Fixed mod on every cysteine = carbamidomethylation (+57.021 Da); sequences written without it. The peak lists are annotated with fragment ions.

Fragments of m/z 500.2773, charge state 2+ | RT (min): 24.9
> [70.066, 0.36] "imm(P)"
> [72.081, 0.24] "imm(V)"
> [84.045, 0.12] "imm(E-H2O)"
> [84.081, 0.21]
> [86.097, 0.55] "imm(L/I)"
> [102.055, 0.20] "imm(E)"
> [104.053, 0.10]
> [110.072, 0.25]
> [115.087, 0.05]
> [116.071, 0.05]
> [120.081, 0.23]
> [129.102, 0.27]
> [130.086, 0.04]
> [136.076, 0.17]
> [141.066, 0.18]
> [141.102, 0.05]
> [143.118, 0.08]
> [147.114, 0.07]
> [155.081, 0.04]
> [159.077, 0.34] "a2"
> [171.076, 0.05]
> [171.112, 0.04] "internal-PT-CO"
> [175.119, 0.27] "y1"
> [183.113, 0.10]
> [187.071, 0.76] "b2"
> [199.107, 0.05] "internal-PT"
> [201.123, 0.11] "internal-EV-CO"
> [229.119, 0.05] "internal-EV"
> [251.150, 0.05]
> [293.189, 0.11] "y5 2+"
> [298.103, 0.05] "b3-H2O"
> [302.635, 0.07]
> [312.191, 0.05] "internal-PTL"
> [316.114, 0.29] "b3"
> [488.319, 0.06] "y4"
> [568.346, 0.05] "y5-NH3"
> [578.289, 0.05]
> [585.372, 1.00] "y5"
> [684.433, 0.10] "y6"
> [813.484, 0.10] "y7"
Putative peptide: GEEVPTLVR (confidence 99%)
Formula: C43H74N12O15; Error: +0.4 ppm; Matched intensity: 70%; Backbone bonds with an ion: 5 of 8; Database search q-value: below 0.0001; Protein's organism: Echinococcus multilocularis

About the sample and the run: Sample from Echinococcus multilocularis. The sample: material: metacestode vesicle tissue; method: nanoLC C18, Q Exactive, data-dependent label-free. The protease used was trypsin. Fragmentation | HCD.